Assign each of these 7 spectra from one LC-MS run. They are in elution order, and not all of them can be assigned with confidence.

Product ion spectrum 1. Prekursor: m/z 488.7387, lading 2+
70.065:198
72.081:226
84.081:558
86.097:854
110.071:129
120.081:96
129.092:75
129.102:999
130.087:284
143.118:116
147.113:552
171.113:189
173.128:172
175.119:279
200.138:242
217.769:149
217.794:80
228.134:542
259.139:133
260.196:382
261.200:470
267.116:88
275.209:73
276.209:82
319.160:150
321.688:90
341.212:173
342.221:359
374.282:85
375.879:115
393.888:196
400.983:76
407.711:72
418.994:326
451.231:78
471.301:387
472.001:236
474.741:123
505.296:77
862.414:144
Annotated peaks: no ion series assigned
Candidate sequences: unassigned

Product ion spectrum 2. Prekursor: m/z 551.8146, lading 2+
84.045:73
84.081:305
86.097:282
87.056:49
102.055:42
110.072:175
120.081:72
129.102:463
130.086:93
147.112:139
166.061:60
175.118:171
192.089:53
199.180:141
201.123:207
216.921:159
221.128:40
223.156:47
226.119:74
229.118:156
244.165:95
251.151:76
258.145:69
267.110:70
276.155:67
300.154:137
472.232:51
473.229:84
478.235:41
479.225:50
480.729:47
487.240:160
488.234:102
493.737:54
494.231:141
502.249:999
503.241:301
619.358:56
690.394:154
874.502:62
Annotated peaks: K-NH3 immonium = 84.081, L/I immonium = 86.097, N immonium = 87.056, y1-H2O = 129.102, y1-NH3 = 130.086, y1 = 147.112, a2 = 201.123, b2 = 229.118, b3 = 300.154, y5 = 619.358, y6 = 690.394, y8 = 874.502
Candidate sequences:
1. DIAIATRNTK (confidence 85%)
Mods: none
Monoisotopic mass: 1101.6142 Da
Cleavages seen: 5 of 9

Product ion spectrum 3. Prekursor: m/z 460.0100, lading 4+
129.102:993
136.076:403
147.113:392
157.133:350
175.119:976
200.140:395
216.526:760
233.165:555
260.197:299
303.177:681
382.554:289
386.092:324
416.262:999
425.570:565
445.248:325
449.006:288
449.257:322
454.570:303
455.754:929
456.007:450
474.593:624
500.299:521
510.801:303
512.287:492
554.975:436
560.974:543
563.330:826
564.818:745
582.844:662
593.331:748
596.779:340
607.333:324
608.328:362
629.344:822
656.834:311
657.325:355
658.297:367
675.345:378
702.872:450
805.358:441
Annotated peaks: y1 = 175.119, y2 = 303.177, y3 = 416.262, precursor-NH3^4 = 455.754, precursor-NH3^4 iso1 = 456.007, b13^3 = 474.593, b14^3 = 512.287, b15^3 = 554.975, b13-NH3^2 = 702.872
Candidate sequences:
1. KPTNLGTSCLLRHLQR (confidence 50%)

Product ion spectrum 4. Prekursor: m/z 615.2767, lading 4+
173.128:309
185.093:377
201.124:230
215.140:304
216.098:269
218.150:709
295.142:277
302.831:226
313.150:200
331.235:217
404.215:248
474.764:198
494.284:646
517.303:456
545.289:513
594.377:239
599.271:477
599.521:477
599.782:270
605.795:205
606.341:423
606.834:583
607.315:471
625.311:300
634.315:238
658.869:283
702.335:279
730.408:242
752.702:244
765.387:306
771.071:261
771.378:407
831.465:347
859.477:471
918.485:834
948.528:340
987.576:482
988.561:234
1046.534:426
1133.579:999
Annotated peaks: no ion series assigned
Candidate sequences: unidentified

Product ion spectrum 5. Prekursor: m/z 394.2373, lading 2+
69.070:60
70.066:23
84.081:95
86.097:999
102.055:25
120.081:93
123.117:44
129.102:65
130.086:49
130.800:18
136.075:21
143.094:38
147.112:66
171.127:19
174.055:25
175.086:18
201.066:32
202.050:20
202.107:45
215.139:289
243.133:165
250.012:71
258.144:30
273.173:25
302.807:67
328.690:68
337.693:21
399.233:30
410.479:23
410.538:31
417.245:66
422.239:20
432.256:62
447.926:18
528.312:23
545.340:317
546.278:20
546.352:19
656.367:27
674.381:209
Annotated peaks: no ion series assigned
Candidate sequences: unknown

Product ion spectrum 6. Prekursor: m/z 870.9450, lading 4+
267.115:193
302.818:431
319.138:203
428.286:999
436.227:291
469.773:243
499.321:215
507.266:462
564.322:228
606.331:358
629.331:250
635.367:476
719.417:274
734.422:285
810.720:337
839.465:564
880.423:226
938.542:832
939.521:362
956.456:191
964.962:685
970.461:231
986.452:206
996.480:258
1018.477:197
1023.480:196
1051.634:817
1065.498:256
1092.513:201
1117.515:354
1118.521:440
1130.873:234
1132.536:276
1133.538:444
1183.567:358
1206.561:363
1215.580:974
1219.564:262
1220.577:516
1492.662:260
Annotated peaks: no ion series assigned
Candidate sequences: unassigned

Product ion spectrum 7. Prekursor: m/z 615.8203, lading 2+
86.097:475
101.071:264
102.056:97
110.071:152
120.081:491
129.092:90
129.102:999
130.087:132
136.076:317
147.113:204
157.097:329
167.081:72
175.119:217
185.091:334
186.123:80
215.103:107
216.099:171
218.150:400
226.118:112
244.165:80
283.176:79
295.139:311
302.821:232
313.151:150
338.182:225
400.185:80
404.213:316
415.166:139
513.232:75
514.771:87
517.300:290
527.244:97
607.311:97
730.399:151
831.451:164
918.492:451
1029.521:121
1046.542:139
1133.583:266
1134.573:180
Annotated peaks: no ion series assigned
Candidate sequences: unidentified

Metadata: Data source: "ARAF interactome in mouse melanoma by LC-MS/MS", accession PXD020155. The sample originates from Mus musculus. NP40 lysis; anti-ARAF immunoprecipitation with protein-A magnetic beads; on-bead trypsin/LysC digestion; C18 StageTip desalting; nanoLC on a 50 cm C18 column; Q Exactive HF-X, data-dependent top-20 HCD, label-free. Sample conditions: strain: NRAS-mutated mouse melanoma cells; material: cultured melanoma cells; medium: HAM F-12 with 10% fetal bovine serum; extract: anti-ARAF immunoprecipitation, on-bead tryptic digest. Digestion of the proteins employed trypsin. MS2 spectra: HCD, acquired on Q Exactive HF-X.